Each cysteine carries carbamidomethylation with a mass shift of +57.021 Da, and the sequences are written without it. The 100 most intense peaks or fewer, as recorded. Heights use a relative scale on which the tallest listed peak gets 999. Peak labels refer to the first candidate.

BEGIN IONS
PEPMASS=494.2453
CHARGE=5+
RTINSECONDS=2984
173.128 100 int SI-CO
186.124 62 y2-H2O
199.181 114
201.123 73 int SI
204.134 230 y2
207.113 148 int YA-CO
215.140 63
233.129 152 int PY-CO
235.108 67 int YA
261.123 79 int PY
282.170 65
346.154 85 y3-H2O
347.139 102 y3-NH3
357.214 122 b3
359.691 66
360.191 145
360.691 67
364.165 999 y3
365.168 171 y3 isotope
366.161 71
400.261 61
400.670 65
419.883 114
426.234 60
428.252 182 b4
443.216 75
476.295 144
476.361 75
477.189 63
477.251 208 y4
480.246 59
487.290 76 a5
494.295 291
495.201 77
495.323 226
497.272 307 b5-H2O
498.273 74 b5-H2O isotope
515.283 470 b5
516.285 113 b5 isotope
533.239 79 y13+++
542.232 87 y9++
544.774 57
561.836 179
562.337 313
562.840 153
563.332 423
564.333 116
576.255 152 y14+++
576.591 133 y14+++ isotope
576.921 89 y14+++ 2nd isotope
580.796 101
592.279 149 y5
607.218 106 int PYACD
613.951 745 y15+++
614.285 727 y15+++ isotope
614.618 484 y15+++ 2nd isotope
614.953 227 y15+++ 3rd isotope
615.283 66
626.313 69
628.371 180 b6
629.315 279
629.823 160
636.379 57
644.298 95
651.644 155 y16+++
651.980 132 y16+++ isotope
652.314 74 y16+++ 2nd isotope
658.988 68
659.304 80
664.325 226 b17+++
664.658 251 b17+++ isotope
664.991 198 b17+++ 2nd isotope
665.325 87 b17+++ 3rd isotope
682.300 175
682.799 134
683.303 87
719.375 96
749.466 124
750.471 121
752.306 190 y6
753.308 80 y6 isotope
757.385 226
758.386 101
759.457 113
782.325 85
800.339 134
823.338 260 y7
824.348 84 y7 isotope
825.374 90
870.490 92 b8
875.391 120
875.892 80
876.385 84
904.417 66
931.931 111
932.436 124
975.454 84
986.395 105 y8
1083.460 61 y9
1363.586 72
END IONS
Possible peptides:
1) KLDASILEDRDKPYACDICGK: secure, 99%
Bonds covered: 14 of 20
Taxon: Homo sapiens
Residues the ladder does not order: K1-D3, D9-K12, G20-K21

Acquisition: Organism: Homo sapiens. Sample details: strain: U2OS; treatment: untreated; time: 0 h; extract: His10-SUMO-2 conjugate purification (denaturing). Digest: trypsin. These are HCD spectra.